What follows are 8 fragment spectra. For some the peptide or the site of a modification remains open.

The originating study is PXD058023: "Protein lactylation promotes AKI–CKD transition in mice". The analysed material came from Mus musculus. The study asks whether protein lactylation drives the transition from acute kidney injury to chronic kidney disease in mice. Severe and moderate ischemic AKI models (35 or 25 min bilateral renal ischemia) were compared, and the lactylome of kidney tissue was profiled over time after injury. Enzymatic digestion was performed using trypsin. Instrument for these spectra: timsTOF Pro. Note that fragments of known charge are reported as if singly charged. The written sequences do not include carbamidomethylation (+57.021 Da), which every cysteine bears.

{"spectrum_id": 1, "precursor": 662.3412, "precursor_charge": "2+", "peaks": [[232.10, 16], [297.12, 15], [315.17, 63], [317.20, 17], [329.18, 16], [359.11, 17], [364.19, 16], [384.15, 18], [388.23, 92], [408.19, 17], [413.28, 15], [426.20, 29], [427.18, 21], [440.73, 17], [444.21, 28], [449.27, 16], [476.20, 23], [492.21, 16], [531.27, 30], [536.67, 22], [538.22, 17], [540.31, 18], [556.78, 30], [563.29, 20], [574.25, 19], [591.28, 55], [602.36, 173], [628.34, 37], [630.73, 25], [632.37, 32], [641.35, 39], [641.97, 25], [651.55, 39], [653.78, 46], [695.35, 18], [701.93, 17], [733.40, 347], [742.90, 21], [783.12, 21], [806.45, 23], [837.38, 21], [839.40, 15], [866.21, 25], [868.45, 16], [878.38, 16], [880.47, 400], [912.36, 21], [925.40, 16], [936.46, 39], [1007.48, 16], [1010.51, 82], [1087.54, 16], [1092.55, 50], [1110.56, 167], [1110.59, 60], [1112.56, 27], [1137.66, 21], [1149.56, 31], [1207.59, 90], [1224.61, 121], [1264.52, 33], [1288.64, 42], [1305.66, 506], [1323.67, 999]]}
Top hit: VNTEFMK[hydroxyisobutyryl]AAAR
Confidence in the match: 90%
Other candidates: none
Ion assignments: b_3 315.17, y_4 388.23, b_4-18 426.20, b_4-17 427.18, b_4 444.21, b_5-17 574.25, b_5 591.28, y_5 602.36, y_6 733.40, y_7 880.47, b_7 936.46, b_8 1007.48, y_9-18 1092.55, y_9 1110.56, b_10 1149.56, y_10 1224.61, p 1323.67

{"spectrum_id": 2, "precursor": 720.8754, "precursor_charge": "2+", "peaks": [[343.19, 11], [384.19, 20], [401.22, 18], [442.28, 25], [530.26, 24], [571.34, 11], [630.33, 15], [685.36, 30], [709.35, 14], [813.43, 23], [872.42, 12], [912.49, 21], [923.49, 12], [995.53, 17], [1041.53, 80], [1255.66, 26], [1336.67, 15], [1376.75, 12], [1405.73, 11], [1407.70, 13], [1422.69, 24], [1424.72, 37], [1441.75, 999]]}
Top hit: AFEVAK[hydroxyisobutyryl]M[Oxidation]ASVTGK
Confidence in the match: 30%
Other candidates: AFEVAKM[Oxidation]ASVTGK[hydroxyisobutyryl] [10%]; anything else [60%]
Ion assignments (best match): y_12(2+) 685.36, y_7 709.35, y_8 923.49

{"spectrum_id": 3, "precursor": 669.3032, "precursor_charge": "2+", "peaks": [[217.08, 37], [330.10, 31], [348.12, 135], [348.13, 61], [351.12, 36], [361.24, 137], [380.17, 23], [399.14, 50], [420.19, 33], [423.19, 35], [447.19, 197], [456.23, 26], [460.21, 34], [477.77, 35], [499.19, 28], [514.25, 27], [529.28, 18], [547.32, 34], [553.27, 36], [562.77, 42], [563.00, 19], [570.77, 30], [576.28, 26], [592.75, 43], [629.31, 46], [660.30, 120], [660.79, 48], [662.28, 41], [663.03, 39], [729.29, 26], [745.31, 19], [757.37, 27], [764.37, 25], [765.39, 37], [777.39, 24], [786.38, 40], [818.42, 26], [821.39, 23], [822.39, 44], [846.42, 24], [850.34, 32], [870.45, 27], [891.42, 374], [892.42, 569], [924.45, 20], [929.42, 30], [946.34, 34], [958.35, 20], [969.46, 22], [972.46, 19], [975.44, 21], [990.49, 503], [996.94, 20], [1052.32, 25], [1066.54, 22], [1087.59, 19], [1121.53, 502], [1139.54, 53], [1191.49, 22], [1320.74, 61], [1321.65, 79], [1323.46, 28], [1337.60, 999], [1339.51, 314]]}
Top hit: SEMVDDNWK[hydroxyisobutyryl]K
Confidence in the match: 80%
Other candidates: SEMVDDNWKK[hydroxyisobutyryl] [10%]
Ion assignments (best match): b_2 217.08, b_3 348.12, y_2 361.24, b_4 447.19, y_3 547.32, p-18(2+) 660.30, p-17(2+) 660.79, y_6 891.42, y_7-18 972.46, y_7 990.49, y_8 1121.53, b_9 1191.49, p 1337.60

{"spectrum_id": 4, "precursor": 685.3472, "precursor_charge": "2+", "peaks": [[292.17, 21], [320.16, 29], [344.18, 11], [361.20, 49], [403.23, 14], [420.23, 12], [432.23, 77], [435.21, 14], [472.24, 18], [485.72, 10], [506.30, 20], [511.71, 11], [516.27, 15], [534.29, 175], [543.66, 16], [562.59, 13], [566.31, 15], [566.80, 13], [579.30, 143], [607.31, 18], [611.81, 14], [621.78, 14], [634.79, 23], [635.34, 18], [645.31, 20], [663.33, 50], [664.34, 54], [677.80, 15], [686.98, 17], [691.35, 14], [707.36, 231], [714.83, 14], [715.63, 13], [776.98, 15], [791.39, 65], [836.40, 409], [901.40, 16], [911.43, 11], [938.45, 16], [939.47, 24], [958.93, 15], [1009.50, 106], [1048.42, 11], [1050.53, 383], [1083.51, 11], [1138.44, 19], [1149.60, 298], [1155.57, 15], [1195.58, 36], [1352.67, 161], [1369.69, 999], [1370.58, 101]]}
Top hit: GYVK[hydroxyisobutyryl]EQFAWR
Confidence in the match: 90%
Other candidates: none
Ion assignments: a_3 292.17, b_3 320.16, y_2 361.20, y_3 432.23, a_4 506.30, b_4 534.29, y_8-18(2+) 566.31, y_8-17(2+) 566.80, y_4 579.30, a_5 635.34, b_5-18 645.31, b_5 663.33, y_5 707.36, b_6 791.39, y_6 836.40, b_7 938.45, b_8 1009.50, y_7 1050.53, y_8 1149.60, b_9 1195.58, p 1369.69

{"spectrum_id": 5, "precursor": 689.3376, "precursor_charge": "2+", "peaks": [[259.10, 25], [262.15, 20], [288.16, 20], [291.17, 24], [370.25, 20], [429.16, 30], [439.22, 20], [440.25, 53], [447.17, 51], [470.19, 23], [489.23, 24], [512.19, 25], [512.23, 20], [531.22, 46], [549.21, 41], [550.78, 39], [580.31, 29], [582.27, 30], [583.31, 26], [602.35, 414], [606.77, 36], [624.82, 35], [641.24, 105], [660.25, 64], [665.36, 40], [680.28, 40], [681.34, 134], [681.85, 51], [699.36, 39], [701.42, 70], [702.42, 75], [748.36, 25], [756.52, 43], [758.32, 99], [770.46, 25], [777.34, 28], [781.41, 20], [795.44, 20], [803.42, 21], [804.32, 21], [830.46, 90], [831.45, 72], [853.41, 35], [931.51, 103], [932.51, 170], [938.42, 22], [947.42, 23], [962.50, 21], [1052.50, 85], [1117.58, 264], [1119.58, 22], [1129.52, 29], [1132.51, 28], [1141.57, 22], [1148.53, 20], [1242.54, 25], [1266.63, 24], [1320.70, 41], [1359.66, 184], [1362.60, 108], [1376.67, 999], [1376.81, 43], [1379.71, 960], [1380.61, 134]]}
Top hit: EMWTEVPK[hydroxyisobutyryl]SGK
Confidence in the match: 85%
Other candidates: anything else [15%]
Ion assignments: y_3 291.17, b_3-18 429.16, b_3 447.17, y_9-17(2+) 550.78, y_5 602.35, y_10(2+) 624.82, y_6 701.42, b_6-18 758.32, y_7 830.46, y_8 931.51, y_9 1117.58

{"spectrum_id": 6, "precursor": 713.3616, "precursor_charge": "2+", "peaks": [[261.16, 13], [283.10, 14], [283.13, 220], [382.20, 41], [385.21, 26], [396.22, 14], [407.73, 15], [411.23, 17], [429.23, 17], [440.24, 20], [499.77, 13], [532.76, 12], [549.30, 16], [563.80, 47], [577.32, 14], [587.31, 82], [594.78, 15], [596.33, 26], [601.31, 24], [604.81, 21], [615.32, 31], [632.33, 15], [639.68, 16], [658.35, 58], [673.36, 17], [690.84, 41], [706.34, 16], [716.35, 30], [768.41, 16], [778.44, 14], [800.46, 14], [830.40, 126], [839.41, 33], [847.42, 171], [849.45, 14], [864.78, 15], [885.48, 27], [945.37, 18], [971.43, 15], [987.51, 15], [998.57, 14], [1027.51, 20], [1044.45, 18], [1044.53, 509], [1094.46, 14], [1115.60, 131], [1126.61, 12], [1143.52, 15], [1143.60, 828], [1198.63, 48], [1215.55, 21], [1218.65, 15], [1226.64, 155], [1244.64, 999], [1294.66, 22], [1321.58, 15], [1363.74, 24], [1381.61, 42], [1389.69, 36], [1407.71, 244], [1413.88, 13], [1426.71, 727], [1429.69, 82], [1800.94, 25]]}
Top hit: RPWFAGDK[hydroxyisobutyryl]VTY
Confidence in the match: 90%
Other candidates: none
Ion assignments: y_2 283.13, y_3 382.20, internal DK[hydroxyisobutyryl]V 429.23, b_3 440.24, b_4 587.31, y_4 596.33, b_5 658.35, b_7 830.40, y_7 839.41, b_8-17 1027.51, b_8 1044.53, a_9 1115.60, b_9 1143.60, b_10-18 1226.64, b_10 1244.64

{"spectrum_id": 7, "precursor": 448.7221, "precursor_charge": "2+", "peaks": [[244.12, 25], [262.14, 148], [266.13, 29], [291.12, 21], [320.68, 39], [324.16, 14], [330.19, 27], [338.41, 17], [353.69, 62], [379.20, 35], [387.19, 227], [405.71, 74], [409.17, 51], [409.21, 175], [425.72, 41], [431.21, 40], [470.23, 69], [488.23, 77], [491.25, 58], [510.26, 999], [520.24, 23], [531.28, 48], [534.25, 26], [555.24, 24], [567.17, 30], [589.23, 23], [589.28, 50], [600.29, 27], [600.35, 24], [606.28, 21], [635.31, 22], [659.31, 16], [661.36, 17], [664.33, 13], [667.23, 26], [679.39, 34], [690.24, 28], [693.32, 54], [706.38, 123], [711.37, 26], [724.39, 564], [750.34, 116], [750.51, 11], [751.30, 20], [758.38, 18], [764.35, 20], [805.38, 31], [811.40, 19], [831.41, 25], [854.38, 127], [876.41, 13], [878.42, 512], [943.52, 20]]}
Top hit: GDK[hydroxyisobutyryl]TFDK
Confidence in the match: 90%
Other candidates: none
Ion assignments: y_2-18 244.12, y_2 262.14, y_5-18(2+) 353.69, b_3 387.19, y_3 409.21, internal DK[hydroxyisobutyryl]T 431.21, b_4-18 470.23, b_4 488.23, y_4 510.26, b_5 635.31, y_5-18 706.38, y_5 724.39, b_6 750.34

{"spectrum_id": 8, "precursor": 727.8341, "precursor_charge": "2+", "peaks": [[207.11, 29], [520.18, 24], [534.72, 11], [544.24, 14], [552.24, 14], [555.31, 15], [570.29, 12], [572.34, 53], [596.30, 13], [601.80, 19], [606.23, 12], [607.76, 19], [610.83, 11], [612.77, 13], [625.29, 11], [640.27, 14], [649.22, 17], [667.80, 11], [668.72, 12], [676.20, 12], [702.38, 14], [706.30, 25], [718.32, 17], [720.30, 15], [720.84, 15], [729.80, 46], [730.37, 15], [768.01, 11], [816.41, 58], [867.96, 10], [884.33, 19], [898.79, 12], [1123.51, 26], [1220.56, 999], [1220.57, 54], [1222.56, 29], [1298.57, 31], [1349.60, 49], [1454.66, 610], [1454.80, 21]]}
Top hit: SFPCFDEPNK[hydroxyisobutyryl]K
Confidence in the match: 20%
Other candidates: SFPCFDEPNKK[hydroxyisobutyryl] [20%]; anything else [60%]
Ion assignments (best match): a_2 207.11, y_4-17 555.31, y_4 572.34, y_6 816.41, y_8 1123.51, y_9 1220.56, y_10-18 1349.60, p 1454.66